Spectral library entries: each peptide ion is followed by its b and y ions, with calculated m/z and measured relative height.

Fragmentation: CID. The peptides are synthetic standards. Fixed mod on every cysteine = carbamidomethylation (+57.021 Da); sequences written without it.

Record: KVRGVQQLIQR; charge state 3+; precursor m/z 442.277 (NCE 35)
175.119 157 y1
208.634 29 y3(2+)
228.171 14 b2
265.176 100 y4(2+)
270.684 86 b5(2+)
303.178 285 y2
329.206 57 y5(2+)
334.714 214 b6(2+)
384.272 143 b3
393.235 71 y6(2+)
398.743 328 b7(2+)
416.262 999 y3
455.285 314 b8(2+)
511.827 143 b9(2+)
529.346 557 y4
540.362 128 b5
549.331 171 y9(2+)
575.856 100 b10(2+)
598.865 842 y10(2+)
657.404 357 y5
668.420 86 b6
785.463 29 y6
796.479 14 b7

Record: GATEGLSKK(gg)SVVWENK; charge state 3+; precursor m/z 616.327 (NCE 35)
230.114 61 b3
261.156 153 y2
288.642 20 y4(2+)
338.177 31 y5(2+)
359.156 61 b4
372.698 31 b8(2+)
387.711 20 y6(2+)
390.198 71 y3
416.178 31 b5
431.227 20 y7(2+)
493.767 194 b9(2+)
529.262 173 b6
537.283 173 b10(2+)
552.296 184 y8(2+)
576.278 612 y4
586.817 510 b11(2+)
636.351 234 b12(2+)
659.859 459 y10(2+)
675.346 999 y5
716.401 306 y11(2+)
729.391 102 b13(2+)
744.389 948 b8
774.414 316 y6
793.912 184 b14(2+)
809.433 438 y13(2+)
850.934 204 b15(2+)
859.957 540 y14(2+)
861.446 255 y7
895.476 10 y15(2+)
986.527 10 b9
1103.584 10 y8
1172.627 20 b11

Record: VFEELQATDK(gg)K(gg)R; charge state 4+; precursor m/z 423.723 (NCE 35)
175.119 10 y1
220.470 10 y3(3+)
247.144 90 b2
258.812 20 y4(3+)
292.495 20 y5(3+)
316.174 60 y6(3+)
330.201 40 y3(2+)
358.860 150 y7(3+)
376.187 30 b3
387.714 70 y4(2+)
396.555 60 y8(3+)
417.257 20 y2
438.238 200 y5(2+)
473.757 999 y6(2+)
482.583 110 y10(3+)
505.229 310 b4
506.591 100 b11(3+)
531.606 180 y11(3+)
537.786 220 y7(2+)
594.328 10 y8(2+)
618.313 190 b5
659.395 20 y3
746.372 40 b6

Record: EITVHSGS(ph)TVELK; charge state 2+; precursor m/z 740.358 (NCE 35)
243.134 110 b2
260.197 529 y2
334.174 20 b6(2+)
344.182 90 b3
389.239 320 y3
407.191 100 y7(2+)
443.250 90 b4
446.184 30 b8(2+)
450.707 90 y8(2+)
488.308 300 y4
496.708 200 b9(2+)
519.237 539 y9(2+)
546.242 80 b10(2+)
568.771 130 y10(2+)
580.309 480 b5
589.356 669 y5
610.763 410 b11(2+)
619.295 579 y11(2+)
667.341 420 b6
675.837 999 y12(2+)
724.362 240 b7
756.354 70 y6
813.375 150 y7
891.361 40 b8
900.407 699 y8
992.408 40 b9
1037.466 939 y9
1091.477 140 b10
1136.535 110 y10
1220.520 380 b11
1237.582 90 y11
1333.604 400 b12
1350.667 70 y12